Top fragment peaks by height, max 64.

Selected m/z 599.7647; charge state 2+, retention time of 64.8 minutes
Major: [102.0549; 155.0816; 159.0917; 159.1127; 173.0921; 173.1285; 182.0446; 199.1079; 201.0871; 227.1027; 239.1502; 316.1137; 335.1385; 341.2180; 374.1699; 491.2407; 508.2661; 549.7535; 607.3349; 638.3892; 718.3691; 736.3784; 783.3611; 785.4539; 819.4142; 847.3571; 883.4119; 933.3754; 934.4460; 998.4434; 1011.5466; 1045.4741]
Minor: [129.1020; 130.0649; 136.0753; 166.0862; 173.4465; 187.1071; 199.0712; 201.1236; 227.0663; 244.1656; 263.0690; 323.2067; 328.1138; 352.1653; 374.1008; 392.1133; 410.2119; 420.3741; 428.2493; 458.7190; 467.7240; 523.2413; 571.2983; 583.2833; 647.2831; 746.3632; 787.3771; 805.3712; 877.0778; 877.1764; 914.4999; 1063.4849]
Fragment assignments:
- y1 +F, 166.0862
- y2 +W, 352.1653
- y3 +R, 508.2661
- y4 +V, 607.3349
- y5 +E, 736.3784
- y6 +M(+15.99), 883.4119
- y7 +D, 998.4434
- b2 +AE, 201.0871
- b3 +D, 316.1137
- b7, 847.3571
- y3-NH3, 491.2407
- y5-H2O, 718.3691
- y6-CH4SO, 819.4142
- y7-CH4SO, 934.4460
- y8-CH4SO, 1063.4849
- b7-CH4SO, 783.3611
- a2, 173.0921
- int. EDM(+15.99)-H2O, 374.1008
- int. EDM(+15.99), 392.1133
- int. EVRW, 571.2983
- imm E, 102.0549
- imm W, 159.0917
Match: AEDM(+15.99)EVRWF, 99%
Formula: C53H75N13O17S | Error: +2.0 ppm | Share of listed intensity explained: 57% | Backbone bonds with an ion: 7 of 8 | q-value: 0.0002 | Measured neutral mass: 1197.515 Da | Residues whose order the peaks leave open: A1-E2
Probably co-isolated: SVPEFPLSPPK (2+), giving b2 187.1071, y2 244.1656, y3 341.2180, y4 428.2493, y6 638.3892, y7 785.4539, y8 914.4999, y9 1011.5466

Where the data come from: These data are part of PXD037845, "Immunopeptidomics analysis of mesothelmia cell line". Sample origin: Homo sapiens. Was there a digestion step? No, the peptides were measured without protease treatment. Measurements were performed with Orbitrap Fusion as the instrument.